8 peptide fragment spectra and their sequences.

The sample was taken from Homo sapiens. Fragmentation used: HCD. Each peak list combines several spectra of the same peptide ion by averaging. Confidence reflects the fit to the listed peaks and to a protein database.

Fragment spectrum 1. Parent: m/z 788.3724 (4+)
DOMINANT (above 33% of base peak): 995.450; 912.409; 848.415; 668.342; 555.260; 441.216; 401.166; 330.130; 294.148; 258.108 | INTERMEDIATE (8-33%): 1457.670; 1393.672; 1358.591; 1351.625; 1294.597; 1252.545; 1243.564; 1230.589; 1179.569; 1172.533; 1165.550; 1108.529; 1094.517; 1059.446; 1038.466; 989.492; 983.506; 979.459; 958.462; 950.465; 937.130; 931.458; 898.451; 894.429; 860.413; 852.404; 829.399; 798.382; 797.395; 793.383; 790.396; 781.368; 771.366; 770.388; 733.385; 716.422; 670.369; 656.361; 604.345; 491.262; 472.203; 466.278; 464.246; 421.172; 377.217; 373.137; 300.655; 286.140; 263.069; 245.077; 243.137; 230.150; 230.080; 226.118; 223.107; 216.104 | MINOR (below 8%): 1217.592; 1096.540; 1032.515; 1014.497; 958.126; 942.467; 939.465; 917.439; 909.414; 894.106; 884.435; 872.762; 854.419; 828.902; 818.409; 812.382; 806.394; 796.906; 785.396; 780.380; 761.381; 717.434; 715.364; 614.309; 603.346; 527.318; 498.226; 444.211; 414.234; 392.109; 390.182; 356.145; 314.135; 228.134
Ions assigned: [(330.130, "b3"), (555.260, "y4"), (912.409, "y7"), (294.148, "y2"), (258.108, "int DAA"), (848.415, "y7-CH4SO"), (668.342, "y5"), (441.216, "y3"), (995.450, "y8-CH4SO"), (401.166, "b4"), (1294.597, "y11-CH4SO"), (797.395, "y6"), (1059.446, "y8"), (491.262, "y4-CH4SO"), (604.345, "y5-CH4SO"), (1358.591, "y11"), (472.203, "b5"), (1172.533, "y9"), (790.396, "y20+++"), (1393.672, "y12-CH4SO"), (377.217, "y3-CH4SO"), (1457.670, "y12"), (1179.569, "y10-CH4SO"), (979.459, "y25+++"), (1243.564, "y10"), (1108.529, "y9-CH4SO"), (793.383, "y13++"), (733.385, "y6-CH4SO"), (230.150, "y2-CH4SO"), (421.172, "int DAAY"), (1252.545, "b11"), (286.140, "int VDA"), (829.399, "y14++ isotope"), (390.182, "int M(+15.99)NK"), (444.211, "a5"), (917.439, "y23+++"), (796.906, "y14-CH4SO++"), (392.109, "int M(+15.99)DE"), (828.902, "y14++"), (414.234, "int AKVD"), (1014.497, "y17++"), (761.381, "y13-CH4SO++")]
Top hit: DVDAAYM(+15.99)NKVELEAKVDALM(+15.99)DEINFM(+15.99)K
Probability correct: 99%
Close rivals: nothing close
Cleavages seen: 20 of 26

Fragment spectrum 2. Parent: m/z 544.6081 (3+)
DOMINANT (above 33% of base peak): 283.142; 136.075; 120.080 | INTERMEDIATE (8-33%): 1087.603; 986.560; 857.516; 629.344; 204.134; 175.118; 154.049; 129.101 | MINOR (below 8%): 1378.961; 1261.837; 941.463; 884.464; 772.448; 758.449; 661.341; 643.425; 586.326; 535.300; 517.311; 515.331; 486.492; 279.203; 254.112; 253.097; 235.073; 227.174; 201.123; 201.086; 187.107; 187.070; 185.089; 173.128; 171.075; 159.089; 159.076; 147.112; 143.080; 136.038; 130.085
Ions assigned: [(136.075, "immonium Y"), (120.080, "immonium F"), (283.142, "a2"), (1087.603, "y10"), (204.134, "y2"), (857.516, "y8"), (986.560, "y9"), (129.101, "y1-H2O"), (629.344, "y12-CH4SO++"), (535.300, "y10-H2O++"), (758.449, "y7"), (235.073, "int SM(+15.99)"), (147.112, "y1"), (187.107, "y2-NH3"), (643.425, "y6"), (661.341, "y12++"), (130.085, "y1-NH3")]
Top hit: YFSM(+15.99)TEVDRLGIGK
Probability correct: 99%
Close rivals: nothing close
Cleavages seen: 8 of 13

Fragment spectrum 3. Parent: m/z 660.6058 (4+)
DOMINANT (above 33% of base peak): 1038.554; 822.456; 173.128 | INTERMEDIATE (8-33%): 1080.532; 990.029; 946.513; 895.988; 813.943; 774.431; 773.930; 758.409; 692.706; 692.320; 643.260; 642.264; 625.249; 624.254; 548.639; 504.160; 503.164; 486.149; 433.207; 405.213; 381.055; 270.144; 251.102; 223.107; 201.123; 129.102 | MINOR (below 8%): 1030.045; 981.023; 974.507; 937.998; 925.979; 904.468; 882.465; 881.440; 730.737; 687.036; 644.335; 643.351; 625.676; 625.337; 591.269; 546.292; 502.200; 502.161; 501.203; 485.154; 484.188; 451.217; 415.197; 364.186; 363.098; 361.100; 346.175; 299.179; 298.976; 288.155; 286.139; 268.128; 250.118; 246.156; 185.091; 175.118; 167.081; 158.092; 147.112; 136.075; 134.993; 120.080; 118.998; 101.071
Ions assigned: [(822.456, "y14++"), (1038.554, "y18++"), (173.128, "a2"), (990.029, "y17++"), (946.513, "y16++"), (895.988, "y15++"), (433.207, "b4-H2O"), (774.431, "y13++ isotope"), (773.930, "y13++"), (201.123, "b2"), (692.706, "y18+++"), (251.102, "int SY"), (223.107, "int SY-CO"), (813.943, "y14-NH3++"), (270.144, "b3-H2O"), (548.639, "y14+++"), (129.102, "y1-H2O"), (268.128, "int PST-H2O"), (136.075, "immonium Y"), (288.155, "b3"), (185.091, "int PS"), (120.080, "immonium F"), (1030.045, "y18-NH3++"), (286.139, "int PST"), (451.217, "b4"), (904.468, "y8"), (937.998, "y16-NH3++"), (981.023, "y17-H2O++"), (546.292, "b5-H2O"), (364.186, "int LSY"), (346.175, "int TFP"), (167.081, "int PS-H2O"), (147.112, "y1")]
Top hit: SLSYIPSTFPPLRYLC(+57.02)SGSRPLK
Probability correct: 99%
Close rivals: nothing close
Cleavages seen: 11 of 22

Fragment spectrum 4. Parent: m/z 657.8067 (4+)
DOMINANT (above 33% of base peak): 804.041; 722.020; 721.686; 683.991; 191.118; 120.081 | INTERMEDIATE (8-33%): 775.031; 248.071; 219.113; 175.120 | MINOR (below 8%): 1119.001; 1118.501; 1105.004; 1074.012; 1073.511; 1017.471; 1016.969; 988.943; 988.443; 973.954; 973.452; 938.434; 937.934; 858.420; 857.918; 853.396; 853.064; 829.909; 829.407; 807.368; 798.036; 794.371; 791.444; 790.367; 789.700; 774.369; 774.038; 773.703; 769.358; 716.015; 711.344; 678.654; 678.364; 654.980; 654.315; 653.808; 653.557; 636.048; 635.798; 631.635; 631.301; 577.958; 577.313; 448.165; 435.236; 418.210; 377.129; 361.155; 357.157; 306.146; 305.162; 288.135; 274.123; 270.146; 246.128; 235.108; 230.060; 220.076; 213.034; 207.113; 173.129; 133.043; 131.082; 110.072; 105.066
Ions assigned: [(804.041, "y21+++"), (722.020, "y19+++ isotope"), (191.118, "a2"), (683.991, "y18+++"), (120.081, "immonium F"), (721.686, "y19+++"), (775.031, "y20+++"), (219.113, "b2"), (248.071, "int SC(+57.02)"), (175.120, "y1"), (654.980, "y17+++"), (1017.471, "y18-NH3++ isotope"), (133.043, "immonium C(cam)"), (246.128, "int C(+57.02)I-CO"), (1016.969, "y18-NH3++"), (306.146, "b3"), (711.344, "y12++"), (858.420, "y15-NH3++ isotope"), (938.434, "y16-NH3++ isotope"), (853.396, "y22+++ isotope"), (418.210, "y3-NH3"), (857.918, "y15-NH3++"), (631.635, "y16+++ isotope"), (678.364, "y6"), (937.934, "y16-NH3++"), (631.301, "y16+++"), (220.076, "int SC(+57.02)-CO"), (973.954, "y17-NH3++ isotope"), (853.064, "y22+++"), (235.108, "int FS"), (361.155, "int SC(+57.02)I"), (207.113, "int FS-CO"), (1074.012, "y19-NH3++ isotope"), (654.315, "y11-H2O++ isotope"), (653.808, "y11-H2O++"), (829.909, "y14-NH3++ isotope"), (577.958, "y15+++"), (973.452, "y17-NH3++"), (653.557, "parent-NH3++++"), (435.236, "y3"), (829.407, "y14-NH3++"), (791.444, "y7"), (448.165, "b4-H2O"), (1073.511, "y19-NH3++"), (577.313, "y5"), (288.135, "b3-H2O"), (230.060, "int SC(+57.02)-H2O"), (274.123, "int C(+57.02)I")]
Top hit: AFSC(+57.02)ISAC(+57.02)GPRPGRC(+57.02)C(+57.02)ITAAPYR
Probability correct: 99%
Close rivals: nothing close
Cleavages seen: 14 of 22

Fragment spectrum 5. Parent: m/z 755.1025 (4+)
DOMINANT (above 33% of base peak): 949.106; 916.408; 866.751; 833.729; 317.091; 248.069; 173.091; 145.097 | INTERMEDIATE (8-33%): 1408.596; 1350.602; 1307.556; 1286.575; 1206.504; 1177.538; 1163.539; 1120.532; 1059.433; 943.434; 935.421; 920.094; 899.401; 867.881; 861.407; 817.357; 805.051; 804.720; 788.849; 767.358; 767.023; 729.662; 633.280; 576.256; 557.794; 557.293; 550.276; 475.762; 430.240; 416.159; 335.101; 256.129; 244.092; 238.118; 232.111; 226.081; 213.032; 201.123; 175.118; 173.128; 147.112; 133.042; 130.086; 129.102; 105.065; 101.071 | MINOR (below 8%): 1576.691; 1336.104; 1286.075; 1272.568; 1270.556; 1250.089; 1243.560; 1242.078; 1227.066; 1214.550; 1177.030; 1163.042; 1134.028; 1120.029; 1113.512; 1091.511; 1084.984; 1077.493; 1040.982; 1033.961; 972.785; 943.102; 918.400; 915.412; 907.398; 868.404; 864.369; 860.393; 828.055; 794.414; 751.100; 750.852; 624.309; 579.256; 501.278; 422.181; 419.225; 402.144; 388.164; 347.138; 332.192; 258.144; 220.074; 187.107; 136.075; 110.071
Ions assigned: [(949.106, "y24+++"), (145.097, "a2"), (833.729, "y21+++"), (866.751, "y22+++"), (173.091, "b2"), (920.094, "y23+++"), (767.358, "y19+++ isotope"), (129.102, "y1-H2O"), (805.051, "y20+++ isotope"), (147.112, "y1"), (133.042, "immonium C(cam)"), (130.086, "y1-NH3"), (767.023, "y19+++"), (1163.539, "b20++"), (935.421, "y16++"), (101.071, "immonium Q"), (804.720, "y20+++"), (332.192, "y3"), (972.785, "y25+++"), (419.225, "y4"), (1084.984, "y18-NH3++"), (136.075, "immonium Y"), (750.852, "parent-NH3++++"), (1250.089, "y21++"), (1270.556, "y11"), (258.144, "y2-NH3"), (579.256, "y5"), (402.144, "b4-H2O"), (347.138, "int SC(+57.02)V"), (751.100, "parent-NH3++++ isotope")]
Top hit: TASC(+57.02)VSLLC(+57.02)RPVC(+57.02)SRPAC(+57.02)YSLC(+57.02)SGQK
Probability correct: 99%
Close rivals: nothing close
Cleavages seen: 14 of 25

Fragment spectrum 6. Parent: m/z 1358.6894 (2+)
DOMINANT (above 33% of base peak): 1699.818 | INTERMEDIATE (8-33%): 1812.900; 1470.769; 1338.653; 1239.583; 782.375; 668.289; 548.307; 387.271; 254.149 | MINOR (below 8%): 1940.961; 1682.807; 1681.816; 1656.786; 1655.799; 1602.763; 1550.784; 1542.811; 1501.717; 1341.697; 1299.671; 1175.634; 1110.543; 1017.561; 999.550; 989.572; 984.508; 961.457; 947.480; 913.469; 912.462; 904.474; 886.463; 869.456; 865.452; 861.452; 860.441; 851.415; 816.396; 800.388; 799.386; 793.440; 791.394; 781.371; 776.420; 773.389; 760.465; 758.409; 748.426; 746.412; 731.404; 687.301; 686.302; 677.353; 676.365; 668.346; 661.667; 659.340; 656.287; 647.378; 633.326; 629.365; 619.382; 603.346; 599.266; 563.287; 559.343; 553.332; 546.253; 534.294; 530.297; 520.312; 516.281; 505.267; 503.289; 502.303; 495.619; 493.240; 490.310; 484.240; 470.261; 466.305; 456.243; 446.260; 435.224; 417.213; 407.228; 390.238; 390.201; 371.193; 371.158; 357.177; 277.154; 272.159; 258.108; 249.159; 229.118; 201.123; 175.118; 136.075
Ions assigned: [(1699.818, "y14"), (1338.653, "y11"), (1239.583, "y10"), (1812.900, "y15"), (548.307, "b5"), (254.149, "b3-H2O"), (387.271, "y3"), (904.474, "b8"), (1110.543, "y9"), (435.224, "b4"), (530.297, "b5-H2O"), (731.404, "y6"), (277.154, "int LY"), (1682.807, "y14-H2O isotope"), (629.365, "b6-H2O"), (520.312, "a5"), (947.480, "y8"), (776.420, "b7"), (1017.561, "b9"), (407.228, "a4"), (1501.717, "y12"), (647.378, "b6"), (1681.816, "y14-H2O"), (470.261, "int IVEQ"), (999.550, "b9-H2O"), (886.463, "b8-H2O"), (1940.961, "y16"), (758.409, "b7-H2O"), (357.177, "int VEQ"), (136.075, "immonium Y"), (272.159, "b3"), (603.346, "y5"), (390.238, "int LYI"), (258.108, "int EQ"), (417.213, "b4-H2O"), (201.123, "int VE-CO"), (619.382, "a6"), (502.303, "y4"), (861.452, "y7 isotope"), (229.118, "int VE"), (175.118, "y1"), (371.193, "int EQI"), (505.267, "int YIVE"), (249.159, "int LY-CO"), (1602.763, "y13"), (860.441, "y7"), (989.572, "a9"), (748.426, "a7")]
Top hit: GTLYIVEQIPTYVEYSEQTDVLR
Probability correct: 99%
Close rivals: nothing close
Cleavages seen: 19 of 22

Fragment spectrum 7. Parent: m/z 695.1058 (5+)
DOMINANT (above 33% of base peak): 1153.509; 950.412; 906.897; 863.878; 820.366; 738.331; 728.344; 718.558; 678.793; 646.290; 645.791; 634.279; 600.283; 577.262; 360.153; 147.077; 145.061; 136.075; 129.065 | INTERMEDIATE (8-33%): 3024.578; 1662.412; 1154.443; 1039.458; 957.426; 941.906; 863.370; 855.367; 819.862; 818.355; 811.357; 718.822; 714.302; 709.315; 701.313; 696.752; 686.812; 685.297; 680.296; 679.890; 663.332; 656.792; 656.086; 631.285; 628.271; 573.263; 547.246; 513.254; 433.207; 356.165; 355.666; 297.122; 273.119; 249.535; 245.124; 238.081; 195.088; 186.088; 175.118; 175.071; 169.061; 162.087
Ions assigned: [(145.061, "b2"), (600.283, "y6"), (950.412, "y19++"), (738.331, "y15++"), (906.897, "y18++"), (646.290, "y13++ isotope"), (863.878, "y17++ isotope"), (645.791, "y13++"), (820.366, "y16++ isotope"), (136.075, "immonium Y"), (728.344, "y7"), (147.077, "int SS-CO"), (1153.509, "y12"), (360.153, "b4"), (577.262, "y12++"), (863.370, "y17++"), (819.862, "y16++"), (186.088, "int GQ"), (273.119, "b3"), (941.906, "y19-NH3++"), (701.313, "y14-NH3++"), (685.297, "b21+++"), (175.071, "int SS"), (513.254, "y5"), (175.118, "y1"), (811.357, "y16-NH3++"), (356.165, "y7-NH3++"), (433.207, "y8++"), (195.088, "int HG"), (245.124, "a3"), (355.666, "y7-H2O++")]
Top hit: SGQSSRSEQHGSSSGLSSSYGQHGSGSHQSSGHGR
Probability correct: 90%
Close rivals: nothing close
Cleavages seen: 16 of 34

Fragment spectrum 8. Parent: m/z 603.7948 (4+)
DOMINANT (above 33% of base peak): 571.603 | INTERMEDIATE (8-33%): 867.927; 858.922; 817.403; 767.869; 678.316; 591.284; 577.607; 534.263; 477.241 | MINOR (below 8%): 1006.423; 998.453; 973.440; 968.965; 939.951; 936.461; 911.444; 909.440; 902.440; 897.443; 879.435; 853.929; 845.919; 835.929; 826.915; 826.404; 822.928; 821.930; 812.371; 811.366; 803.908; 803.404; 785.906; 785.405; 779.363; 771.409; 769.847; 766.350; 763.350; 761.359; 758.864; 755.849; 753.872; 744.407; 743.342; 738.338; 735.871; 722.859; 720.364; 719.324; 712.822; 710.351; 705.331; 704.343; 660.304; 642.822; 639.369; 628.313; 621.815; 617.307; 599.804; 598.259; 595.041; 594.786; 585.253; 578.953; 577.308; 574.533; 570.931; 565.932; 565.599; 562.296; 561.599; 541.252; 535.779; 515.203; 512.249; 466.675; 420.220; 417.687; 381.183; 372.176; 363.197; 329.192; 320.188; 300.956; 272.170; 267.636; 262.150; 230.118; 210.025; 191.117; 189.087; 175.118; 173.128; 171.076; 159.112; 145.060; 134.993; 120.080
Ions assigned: [(767.869, "b13++"), (591.284, "y7"), (817.403, "b14++"), (678.316, "y8"), (534.263, "y6"), (477.241, "y5"), (858.922, "b15-H2O++"), (867.927, "b15++"), (973.440, "b9"), (420.220, "y4"), (761.359, "b7"), (779.363, "y9"), (175.118, "y1"), (911.444, "b16++"), (909.440, "b9-CH4SO"), (578.953, "b15+++"), (826.915, "y16++ isotope"), (704.343, "b6"), (262.150, "y2"), (902.440, "b16-H2O++"), (230.118, "y5-H2O++"), (562.296, "int LRYE"), (758.864, "b13-H2O++"), (617.307, "b5"), (660.304, "y8-H2O"), (621.815, "b11++"), (512.249, "b13+++"), (171.076, "int TS-H2O"), (939.951, "b17++"), (720.364, "y14++"), (826.404, "y16++"), (381.183, "b7++"), (372.176, "b7-H2O++"), (267.636, "y6++"), (363.197, "y3"), (189.087, "int TS"), (145.060, "int SG")]
Top hit: M(+15.99)IRAESGPDLRYEVTSGGGGTSR
Probability correct: 99%
Close rivals: nothing close
Cleavages seen: 15 of 22